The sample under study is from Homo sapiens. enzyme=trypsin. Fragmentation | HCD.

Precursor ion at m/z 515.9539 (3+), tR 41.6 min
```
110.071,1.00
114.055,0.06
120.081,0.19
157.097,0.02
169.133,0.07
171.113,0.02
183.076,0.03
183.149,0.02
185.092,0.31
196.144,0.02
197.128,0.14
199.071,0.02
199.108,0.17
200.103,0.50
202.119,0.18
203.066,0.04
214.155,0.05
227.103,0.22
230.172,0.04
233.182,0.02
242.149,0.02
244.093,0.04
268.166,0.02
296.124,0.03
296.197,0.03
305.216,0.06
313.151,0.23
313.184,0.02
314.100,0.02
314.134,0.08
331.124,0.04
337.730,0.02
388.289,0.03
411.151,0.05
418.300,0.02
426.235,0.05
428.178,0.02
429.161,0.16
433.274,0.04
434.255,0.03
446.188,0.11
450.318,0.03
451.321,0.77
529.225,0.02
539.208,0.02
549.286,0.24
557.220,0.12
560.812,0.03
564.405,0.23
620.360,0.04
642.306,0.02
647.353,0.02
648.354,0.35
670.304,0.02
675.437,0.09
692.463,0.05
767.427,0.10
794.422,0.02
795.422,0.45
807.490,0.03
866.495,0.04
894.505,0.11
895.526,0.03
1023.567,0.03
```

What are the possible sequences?
(+42.01)-AAQIPESDQIK(+304.21)
Confidence: 0.99
Runners-up: n/a

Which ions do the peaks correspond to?
m/z 114.06: b1
m/z 157.10: a2
m/z 185.09: b2
m/z 296.12: b3-NH3
m/z 305.22: tag ion
m/z 313.15: b3
m/z 313.18: internal-AQI
m/z 314.13: internal-PES
m/z 331.12: internal-SDQ
m/z 426.24: b4
m/z 429.16: internal-PESD
m/z 451.32: y1
m/z 557.22: internal-PESDQ
m/z 560.81: y7++
m/z 564.41: y2
m/z 670.30: internal-PESDQI
m/z 675.44: y3-NH3
m/z 692.46: y3
m/z 807.49: y4
m/z 1023.57: y6